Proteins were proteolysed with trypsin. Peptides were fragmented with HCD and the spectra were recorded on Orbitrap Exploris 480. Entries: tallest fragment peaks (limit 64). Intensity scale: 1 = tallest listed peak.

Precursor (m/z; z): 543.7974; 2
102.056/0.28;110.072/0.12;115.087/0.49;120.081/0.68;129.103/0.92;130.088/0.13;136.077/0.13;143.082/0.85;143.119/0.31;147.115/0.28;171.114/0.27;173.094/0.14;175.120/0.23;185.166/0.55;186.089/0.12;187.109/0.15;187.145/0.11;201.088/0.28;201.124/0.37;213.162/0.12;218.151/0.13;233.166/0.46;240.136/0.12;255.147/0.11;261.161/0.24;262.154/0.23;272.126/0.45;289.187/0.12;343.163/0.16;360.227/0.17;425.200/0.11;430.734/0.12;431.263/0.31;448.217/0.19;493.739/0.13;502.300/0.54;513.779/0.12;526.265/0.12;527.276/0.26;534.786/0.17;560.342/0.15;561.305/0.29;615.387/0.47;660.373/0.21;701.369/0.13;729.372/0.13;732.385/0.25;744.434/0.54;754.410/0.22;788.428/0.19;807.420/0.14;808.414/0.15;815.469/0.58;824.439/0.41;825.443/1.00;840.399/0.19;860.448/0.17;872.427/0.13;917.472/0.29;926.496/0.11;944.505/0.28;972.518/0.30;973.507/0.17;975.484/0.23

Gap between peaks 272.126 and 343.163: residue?
Here the gap is 71.037, a match for alanine (A) with its residue mass of 71.037.

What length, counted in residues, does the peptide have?
12 residues.

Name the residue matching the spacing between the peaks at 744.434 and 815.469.
The distance between the peaks is 71.035, which fits the residue mass of alanine (A), 71.037.

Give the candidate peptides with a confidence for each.
AAEAELAAAAAK
Reliability: 0.99

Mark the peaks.
imm(E) = 102.056, a2 = 115.087, y1-H2O = 129.103, y1-NH3 = 130.088, b2 = 143.082, y1 = 147.115, y2-NH3 = 201.124, y2 = 218.151, b3 = 272.126, y3 = 289.187, b4 = 343.163, y4 = 360.227, y5 = 431.263, y6 = 502.300, precursor-H2O 2+ = 534.786, y7 = 615.387, y8 = 744.434, y9 = 815.469, y10-H2O = 926.496, y10 = 944.505

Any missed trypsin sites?
It has none.

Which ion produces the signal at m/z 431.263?
Assignment for m/z 431.263: y5, i.e. the last 5 residues (AAAAK), charge 1+.

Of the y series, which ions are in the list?
y1, y2, y3, y4, y5, y6, y7, y8, y9 and y10.

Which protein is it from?
DNA-protecting protein DprA (dprA, A0A4P6HL29, Solidesulfovibrio carbinolicus), residues 83 to 94.